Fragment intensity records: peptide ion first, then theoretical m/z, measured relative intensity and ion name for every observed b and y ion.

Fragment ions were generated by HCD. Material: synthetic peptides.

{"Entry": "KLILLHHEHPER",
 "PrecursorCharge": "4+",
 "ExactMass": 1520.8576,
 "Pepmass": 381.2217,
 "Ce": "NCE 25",
 "mz_values": [175.119,201.111,268.796,304.162,314.483,334.162,352.177,355.270,374.557,389.872,401.214,402.691,427.567,465.261,468.354,471.220,492.803,527.763,538.273,561.333,581.438,584.305,640.847,667.316,804.375],
 "intensity_values": [10,100,7,17,23,3,7,7,10,17,57,70,50,60,10,50,3,33,10,13,10,73,10,7,7],
 "annotation": ["y1+","y3++","y6+++","y2+","y7+++","y5++","y8+++","b3+","b9+++","y9+++","y3+","y6++","y10+++","y11+++","b4+","y7++","b8++","y8++","y4+","b9++","b5+","y9++","y10++","y5+","y6+"]}

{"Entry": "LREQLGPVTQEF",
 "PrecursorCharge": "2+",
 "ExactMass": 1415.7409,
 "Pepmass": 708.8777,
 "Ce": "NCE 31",
 "mz_values": [166.086,270.192,295.129,349.203,397.730,399.235,423.187,447.264,497.788,524.235,527.294,561.817,626.338,640.378,697.399,720.356,777.378,794.452,893.520,994.568,1122.627,1251.669],
 "intensity_values": [32,6,11,6,15,4,10,10,21,8,18,9,22,47,62,10,4,5,100,39,35,6],
 "annotation": ["y1+","b2+","y2+","b6++","b7++","b3+","y3+","b8++","b9++","y4+","b4+","b10++","b11++","b5+","b6+","y6+","y7+","b7+","b8+","b9+","b10+","b11+"]}

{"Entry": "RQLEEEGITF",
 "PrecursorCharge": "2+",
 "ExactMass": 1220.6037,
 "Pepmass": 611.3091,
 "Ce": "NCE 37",
 "mz_values": [166.086,267.134,285.167,398.251,527.294,528.770,656.336,785.379,842.400,955.484,1056.532],
 "intensity_values": [45,45,3,4,13,4,18,20,100,25,4],
 "annotation": ["y1+","y2+","b2+","b3+","b4+","b9++","b5+","b6+","b7+","b8+","b9+"]}

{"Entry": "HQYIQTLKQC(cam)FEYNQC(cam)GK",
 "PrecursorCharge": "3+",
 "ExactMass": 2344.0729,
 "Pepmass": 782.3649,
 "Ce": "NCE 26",
 "mz_values": [147.113,204.134,266.125,364.165,386.193,429.188,542.272,570.812,606.266,650.827,667.269,670.331,724.361,731.316,769.330,788.882,838.382,870.414,884.462,898.372,902.411,958.953,991.465,1012.557,1040.485,1045.441,1071.480,1104.514,1205.471,1333.530],
 "intensity_values": [5,8,64,17,4,9,13,14,13,17,5,13,13,32,25,21,5,4,36,19,15,21,5,13,100,30,4,48,27,22],
 "annotation": ["y1+","y2+","b2+","y3+","b6++","b3+","b4+","b9++","y5+","b10++","y10++","b5+","b11++","y11++","y6+","b12++","y13++","b13++","b7+","y7+","y14++","y15++","b15++","b8+","y16++","y8+","b16++","y17++","y9+","y10+"]}

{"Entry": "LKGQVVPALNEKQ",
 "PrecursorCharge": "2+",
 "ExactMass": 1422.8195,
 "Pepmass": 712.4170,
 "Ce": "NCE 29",
 "mz_values": [147.076,242.186,275.171,299.208,404.214,427.266,518.257,526.335,575.335,625.403,631.341,639.382,655.875,702.378,722.456,793.493,799.431,898.499,906.577,997.568,1020.620,1125.626,1149.663,1182.648,1277.758],
 "intensity_values": [7,39,18,6,6,11,13,25,3,73,9,5,20,3,3,9,100,28,12,14,8,4,17,44,1],
 "annotation": ["y1+","b2+","y2+","b3+","y3+","b4+","y4+","b5+","b11++","b6+","y5+","b12++","y12++","y6+","b7+","b8+","y7+","y8+","b9+","y9+","b10+","y10+","b11+","y11+","b12+"]}

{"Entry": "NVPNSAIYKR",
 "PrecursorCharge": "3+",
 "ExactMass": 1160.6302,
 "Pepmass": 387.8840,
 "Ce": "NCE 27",
 "mz_values": [175.119,214.119,303.214,311.171,369.219,426.240,474.767,579.361,650.398,737.430,851.473],
 "intensity_values": [13,12,3,1,3,16,100,15,13,36,31],
 "annotation": ["y1+","b2+","y2+","b3+","y6++","y7++","y8++","y4+","y5+","y6+","y7+"]}

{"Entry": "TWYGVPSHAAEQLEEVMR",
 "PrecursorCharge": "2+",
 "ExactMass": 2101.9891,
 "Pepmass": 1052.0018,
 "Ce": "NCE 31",
 "mz_values": [175.119,288.134,451.198,508.219,534.270,607.287,656.819,663.313,700.335,748.862,798.396,826.907,904.456,908.438,999.468,1033.498,1104.535,1175.573,1312.631,1399.663,1496.716,1652.806,1815.869],
 "intensity_values": [4,25,4,15,4,3,11,3,5,42,2,4,5,12,2,9,17,21,5,5,100,5,3],
 "annotation": ["y1+","b2+","b3+","b4+","y4+","b5+","y11++","y5+","y12++","y13++","y14++","y15++","y7+","y16++","b9+","y8+","y9+","y10+","y11+","y12+","y13+","y15+","y16+"]}

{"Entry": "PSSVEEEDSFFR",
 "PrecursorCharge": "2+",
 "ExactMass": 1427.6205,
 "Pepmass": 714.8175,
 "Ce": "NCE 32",
 "mz_values": [175.119,185.092,272.124,322.187,371.193,469.256,500.235,556.288,671.315,800.357,929.400,1058.443,1157.511,1244.543,1331.575],
 "intensity_values": [25,37,29,8,9,5,7,42,22,33,56,100,30,65,74],
 "annotation": ["y1+","b2+","b3+","y2+","b4+","y3+","b5+","y4+","y5+","y6+","y7+","y8+","y9+","y10+","y11+"]}

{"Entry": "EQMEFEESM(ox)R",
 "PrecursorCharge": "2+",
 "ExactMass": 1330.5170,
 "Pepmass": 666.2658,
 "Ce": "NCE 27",
 "mz_values": [175.119,258.108,322.154,389.149,409.186,472.195,518.192,537.715,538.229,667.272,814.340,943.383,1074.423],
 "intensity_values": [3,43,3,7,24,7,2,8,43,61,100,55,60],
 "annotation": ["y1+","b2+","y2+","b3+","y3+","y7++","b4+","y8++","y4+","y5+","y6+","y7+","y8+"]}